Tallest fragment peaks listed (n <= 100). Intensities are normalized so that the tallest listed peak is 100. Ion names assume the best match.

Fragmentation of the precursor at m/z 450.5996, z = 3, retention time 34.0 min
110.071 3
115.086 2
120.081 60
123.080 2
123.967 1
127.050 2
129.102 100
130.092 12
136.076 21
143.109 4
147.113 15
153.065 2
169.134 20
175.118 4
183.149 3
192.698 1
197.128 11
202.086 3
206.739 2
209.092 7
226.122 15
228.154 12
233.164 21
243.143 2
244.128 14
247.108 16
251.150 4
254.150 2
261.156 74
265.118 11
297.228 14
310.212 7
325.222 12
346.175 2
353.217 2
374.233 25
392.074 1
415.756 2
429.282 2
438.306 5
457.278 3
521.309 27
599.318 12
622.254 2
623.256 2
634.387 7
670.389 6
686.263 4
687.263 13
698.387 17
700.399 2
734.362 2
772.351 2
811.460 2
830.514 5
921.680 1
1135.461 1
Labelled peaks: 147.113 [y1 +K], 261.156 [y2 +N], 374.233 [y3 +I], 521.309 [y4 +F], 634.387 [y5 +L], 830.514 [y7 +PV], 415.756 [y7 2+], 129.102 [y1-H2O], 243.143 [y2-H2O], 244.128 [y2-NH3], 599.318 [b5-H2O], 698.387 [b6-H2O], 811.460 [b7-H2O], 265.118 [a2], 169.134 [internal PV-CO], 197.128 [internal PV], 310.212 [internal PVL], 325.222 [internal VKP], 438.306 [internal KPVL], 457.278 [internal PVLF], 120.081 [immonium F], 136.076 [immonium Y]
Candidate: EYVKPVLFINK (99%)
Chemical formula: C66H104N14O16 | Monoisotopic mass: 1348.7755 Da | Error: +1.1 ppm | Bond coverage: 6 of 10 | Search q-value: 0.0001 | Measured neutral mass: 1348.777 Da | Order taken from the database: E1-K4, P5-V6

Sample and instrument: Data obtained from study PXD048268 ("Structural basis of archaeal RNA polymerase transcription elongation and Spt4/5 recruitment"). The sample was prepared from Pyrococcus furiosus. Recorded for this sample: material: His-tag affinity eluate from cell lysate; genotype: His-tagged rpoD (RNA polymerase subunit D); treatment: pulldown bait: His-tagged RNA polymerase; time: 12 hours growth; medium: half-strength SME with yeast extract, peptone, pyruvate; setting: 95 °C, anaerobic. Protease for the digest: trypsin. The experiment used Q Exactive HF as its mass spectrometer.